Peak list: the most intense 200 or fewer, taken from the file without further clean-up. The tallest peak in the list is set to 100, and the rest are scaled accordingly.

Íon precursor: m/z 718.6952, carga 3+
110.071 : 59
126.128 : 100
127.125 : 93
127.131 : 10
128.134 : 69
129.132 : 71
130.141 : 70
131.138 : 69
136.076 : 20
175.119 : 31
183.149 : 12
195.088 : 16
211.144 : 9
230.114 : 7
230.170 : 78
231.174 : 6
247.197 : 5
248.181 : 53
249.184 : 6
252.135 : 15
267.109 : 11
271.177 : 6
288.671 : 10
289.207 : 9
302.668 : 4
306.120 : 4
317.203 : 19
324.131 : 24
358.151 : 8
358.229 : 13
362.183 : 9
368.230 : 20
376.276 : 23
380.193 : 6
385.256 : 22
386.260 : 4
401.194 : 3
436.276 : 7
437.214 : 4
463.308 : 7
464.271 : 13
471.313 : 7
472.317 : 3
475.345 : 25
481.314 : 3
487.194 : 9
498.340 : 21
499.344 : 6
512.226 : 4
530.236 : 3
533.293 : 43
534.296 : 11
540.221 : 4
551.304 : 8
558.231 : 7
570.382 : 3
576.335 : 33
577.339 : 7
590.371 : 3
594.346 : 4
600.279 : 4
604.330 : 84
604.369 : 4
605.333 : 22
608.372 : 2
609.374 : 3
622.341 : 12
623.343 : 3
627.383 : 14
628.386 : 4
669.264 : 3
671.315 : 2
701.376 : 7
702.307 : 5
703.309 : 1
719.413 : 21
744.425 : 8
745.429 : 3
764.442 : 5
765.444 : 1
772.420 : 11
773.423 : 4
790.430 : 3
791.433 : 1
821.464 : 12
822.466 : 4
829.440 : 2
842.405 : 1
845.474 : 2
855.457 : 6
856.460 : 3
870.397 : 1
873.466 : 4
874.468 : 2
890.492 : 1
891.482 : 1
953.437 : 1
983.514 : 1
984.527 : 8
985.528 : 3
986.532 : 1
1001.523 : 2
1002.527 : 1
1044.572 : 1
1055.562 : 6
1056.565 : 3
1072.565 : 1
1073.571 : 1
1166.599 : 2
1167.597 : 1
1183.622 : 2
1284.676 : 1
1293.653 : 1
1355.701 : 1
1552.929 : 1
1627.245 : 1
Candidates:
- [TMT6plex]-SFS[Phospho]APATQAYGHEIPLR, 85%
Formula: C91[13C]4H146N24[15N]O30P
Mass error: +5.9 ppm
Matched intensity: 78%
Backbone bonds with an ion: 14 of 16
Order not shown by the fragments: S3-A4, P15-L16
Assigned peaks:
y1 175.12
y3 385.26
y4 498.34
y5 627.38
y6 764.44
y7 821.46
y8 984.53
y9 1055.56
y10 1183.62
y11 1284.68
y12 1355.70
b1 317.20
b2 464.27
b4 702.31
b6 870.40
y2-NH3 271.18
y3-NH3 368.23
y4-NH3 481.31
y5-H2O 609.37
y10-NH3 1166.60
b3-H3PO4 533.29
b4-H3PO4 604.33
b5-H3PO4 701.38
b6-H3PO4 772.42
b7-H3PO4 873.47
b7-H2O 953.44
b8-H3PO4 1001.52
b9-H3PO4 1072.57
a1 289.21
a2 436.28
a6 842.41
IP-CO internal 183.15
GH internal 195.09
IP internal 211.14
TQ internal 230.11
HE internal 267.11
GHE-H2O internal 306.12
GHE internal 324.13
YGH internal 358.15
HEI-H2O internal 362.18
HEI internal 380.19
GHEI internal 437.21
YGHE internal 487.19
imm. H 110.07
imm. Y 136.08
whole tag 230.17
tag reporter 126.13
tag reporter 127.13
tag reporter 127.13
tag reporter 128.13
tag reporter 129.13
tag reporter 130.14
tag reporter 131.14
whole tag M+1 231.17
y3 M+1 386.26
y4 M+1 499.34
b3-H3PO4 M+1 534.30
b4-H3PO4 M+1 605.33
y5 M+1 628.39
b4 M+1 703.31
y6 M+1 765.44
b6-H3PO4 M+1 773.42
y7 M+1 822.47
b7-H3PO4 M+1 874.47
y8 M+1 985.53
y8 M+2 986.53
b8-H3PO4 M+1 1002.53
y9 M+1 1056.57
b9-H3PO4 M+1 1073.57
y10-NH3 M+1 1167.60

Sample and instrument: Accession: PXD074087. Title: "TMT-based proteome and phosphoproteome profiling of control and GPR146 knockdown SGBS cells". The analysed material came from Homo sapiens. Sample details: strain: SGBS; material: preadipocyte cells; extract: TiO2-enriched phosphopeptides; multiplexed conditions: control and GPR146 knockdown, 3 replicates each. Proteins were digested with trypsin. The peptide ions were fragmented by HCD; the mass spectrometer was Orbitrap Fusion Lumos.